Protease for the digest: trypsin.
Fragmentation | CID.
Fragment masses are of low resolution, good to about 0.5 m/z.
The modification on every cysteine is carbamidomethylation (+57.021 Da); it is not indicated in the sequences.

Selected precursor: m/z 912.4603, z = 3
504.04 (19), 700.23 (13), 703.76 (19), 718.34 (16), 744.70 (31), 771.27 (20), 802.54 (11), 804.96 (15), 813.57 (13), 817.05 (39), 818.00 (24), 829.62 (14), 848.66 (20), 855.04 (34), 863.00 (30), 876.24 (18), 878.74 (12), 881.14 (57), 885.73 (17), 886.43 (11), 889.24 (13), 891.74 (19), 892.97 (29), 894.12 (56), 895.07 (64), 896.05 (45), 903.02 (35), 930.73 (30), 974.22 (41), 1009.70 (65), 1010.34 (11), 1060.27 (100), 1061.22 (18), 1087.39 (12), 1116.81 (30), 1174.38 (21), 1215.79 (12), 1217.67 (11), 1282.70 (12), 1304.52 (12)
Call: [Acetyl]-MNTDITASVKPEYPVVDRNPAFTK
Certainty: fairly high, 90%
Elemental formula: C121H191N31O39S | Theoretical neutral mass: 2734.3636 Da | Error: -1.7 ppm | Bond coverage: 10 of 23
Assigned peaks: [(504.04, "b4"), (700.23, "b6-H2O"), (703.76, "y12^2"), (718.34, "b6"), (744.70, "y20^3"), (771.27, "b7-H2O"), (817.05, "y14^2 or y22^3"), (855.04, "y23^3"), (876.24, "b8"), (881.14, "y15^2"), (885.73, "b16-H2O^2"), (930.73, "y16^2"), (974.22, "y17^2"), (1009.70, "y18^2"), (1060.27, "y19^2"), (1087.39, "b19^2"), (1116.81, "y20^2"), (1174.38, "y21^2"), (1215.79, "y22-H2O^2")]